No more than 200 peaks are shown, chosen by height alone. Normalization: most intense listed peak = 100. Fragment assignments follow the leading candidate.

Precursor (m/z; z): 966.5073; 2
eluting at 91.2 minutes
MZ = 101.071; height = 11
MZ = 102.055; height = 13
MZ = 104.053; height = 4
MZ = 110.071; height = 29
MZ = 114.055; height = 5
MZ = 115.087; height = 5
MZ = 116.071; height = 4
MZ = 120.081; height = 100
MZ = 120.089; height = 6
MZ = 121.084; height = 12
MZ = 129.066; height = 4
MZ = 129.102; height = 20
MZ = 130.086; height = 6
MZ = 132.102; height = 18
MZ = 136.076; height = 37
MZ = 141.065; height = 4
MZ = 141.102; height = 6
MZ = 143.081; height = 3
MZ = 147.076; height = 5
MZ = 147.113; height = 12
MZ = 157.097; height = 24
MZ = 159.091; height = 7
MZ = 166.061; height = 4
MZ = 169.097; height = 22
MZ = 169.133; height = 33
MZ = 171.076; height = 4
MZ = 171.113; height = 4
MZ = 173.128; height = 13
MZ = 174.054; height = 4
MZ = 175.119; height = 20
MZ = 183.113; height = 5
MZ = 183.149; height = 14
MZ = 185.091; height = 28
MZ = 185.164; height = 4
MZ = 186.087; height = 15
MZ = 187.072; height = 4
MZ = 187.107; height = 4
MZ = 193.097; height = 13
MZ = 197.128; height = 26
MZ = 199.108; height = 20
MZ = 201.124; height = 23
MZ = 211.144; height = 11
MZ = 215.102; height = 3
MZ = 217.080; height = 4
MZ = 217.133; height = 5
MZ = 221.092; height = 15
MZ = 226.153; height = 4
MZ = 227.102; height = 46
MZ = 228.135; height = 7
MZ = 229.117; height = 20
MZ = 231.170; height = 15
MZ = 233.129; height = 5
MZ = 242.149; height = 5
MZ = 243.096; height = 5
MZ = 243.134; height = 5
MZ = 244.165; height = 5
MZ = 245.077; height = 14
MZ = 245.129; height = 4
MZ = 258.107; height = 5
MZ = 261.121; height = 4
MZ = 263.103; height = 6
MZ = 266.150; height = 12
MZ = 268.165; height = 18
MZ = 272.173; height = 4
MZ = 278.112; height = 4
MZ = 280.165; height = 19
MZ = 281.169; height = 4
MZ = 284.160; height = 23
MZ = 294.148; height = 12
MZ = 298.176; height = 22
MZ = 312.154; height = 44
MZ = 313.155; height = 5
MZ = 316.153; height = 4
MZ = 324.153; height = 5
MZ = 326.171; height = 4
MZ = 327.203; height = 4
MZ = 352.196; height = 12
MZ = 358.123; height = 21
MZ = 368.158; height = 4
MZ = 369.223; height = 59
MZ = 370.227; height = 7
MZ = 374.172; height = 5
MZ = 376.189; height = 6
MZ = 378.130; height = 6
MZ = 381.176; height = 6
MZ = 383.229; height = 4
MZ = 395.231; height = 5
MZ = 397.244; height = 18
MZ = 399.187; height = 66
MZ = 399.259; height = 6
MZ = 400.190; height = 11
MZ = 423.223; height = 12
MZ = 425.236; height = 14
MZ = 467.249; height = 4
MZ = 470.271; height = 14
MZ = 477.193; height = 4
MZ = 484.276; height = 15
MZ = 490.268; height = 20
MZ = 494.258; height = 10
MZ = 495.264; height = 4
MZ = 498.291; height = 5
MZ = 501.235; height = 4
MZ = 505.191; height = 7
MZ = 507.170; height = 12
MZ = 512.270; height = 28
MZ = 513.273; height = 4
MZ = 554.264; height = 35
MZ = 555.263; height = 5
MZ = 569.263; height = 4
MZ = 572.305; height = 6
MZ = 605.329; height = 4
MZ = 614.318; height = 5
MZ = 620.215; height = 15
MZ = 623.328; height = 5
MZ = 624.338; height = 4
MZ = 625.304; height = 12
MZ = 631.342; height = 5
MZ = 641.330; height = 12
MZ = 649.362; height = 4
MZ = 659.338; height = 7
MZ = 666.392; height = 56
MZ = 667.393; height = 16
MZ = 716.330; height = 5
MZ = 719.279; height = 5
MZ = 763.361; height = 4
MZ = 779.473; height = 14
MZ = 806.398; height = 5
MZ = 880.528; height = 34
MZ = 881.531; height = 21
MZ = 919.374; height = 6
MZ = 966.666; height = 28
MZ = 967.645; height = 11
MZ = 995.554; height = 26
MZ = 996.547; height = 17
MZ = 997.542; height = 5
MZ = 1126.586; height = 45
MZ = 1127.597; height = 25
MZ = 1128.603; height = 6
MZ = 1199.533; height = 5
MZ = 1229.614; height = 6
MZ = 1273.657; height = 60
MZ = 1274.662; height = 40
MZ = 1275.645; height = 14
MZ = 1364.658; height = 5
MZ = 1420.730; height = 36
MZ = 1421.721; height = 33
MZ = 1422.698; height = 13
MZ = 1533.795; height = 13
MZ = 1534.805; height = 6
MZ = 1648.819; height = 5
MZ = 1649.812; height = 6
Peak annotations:
mz,ion
104.053,imm. M
120.081,imm. F
121.084,imm. F 13C
157.097,a2
169.133,internal PV-28
171.113,internal TP-28
173.128,internal VT-28
175.119,y1
183.113,internal VT-18
183.149,internal LP-28
185.091,b2
187.107,internal VD-28
197.128,internal PV
199.108,internal TP
201.124,internal VT
211.144,internal LP
215.102,internal VD
217.080,internal DT
229.117,internal DL
266.150,b3-18
272.173,y2
280.165,internal PVT-18
281.169,internal PVT-18 13C
284.160,b3
298.176,internal PVT
312.154,internal PVD
313.155,internal PVD 13C
352.196,y3-17
369.223,y3
370.227,y3 13C
381.176,b4-18
395.231,internal PVTP
399.187,b4
400.190,b4 13C
425.236,internal PVDL
470.271,y4
484.276,a5
494.258,b5-18
495.264,b5-18 13C
512.270,b5
513.273,b5 13C
572.305,internal PVDLF
631.342,a6
641.330,b6-18
649.362,y6-17
659.338,b6
666.392,y6
667.393,y6 13C
779.473,y7
806.398,b7
880.528,y8
881.531,y8 13C
995.554,y9
1126.586,y10
1127.597,y10 13C
1128.603,y10 13C2
1273.657,y11
1274.662,y11 13C
1420.730,y12
1533.795,y13
1534.805,y13 13C
1648.819,y14
1649.812,y14 13C
Ranked matches:
  SPVDLFFMDTLPVTPPR (fairly high)
Modified residues: none; Chemical formula: C90H138N20O25S; Theoretical neutral mass: 1930.9863 Da; Precursor error: +7.1 ppm; Bonds covered: 14 of 16; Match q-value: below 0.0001

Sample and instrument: Sample origin: Drosophila melanogaster. Enzyme used for proteolysis: trypsin. Mass spectrometer: Q Exactive. Fragmentation method: HCD.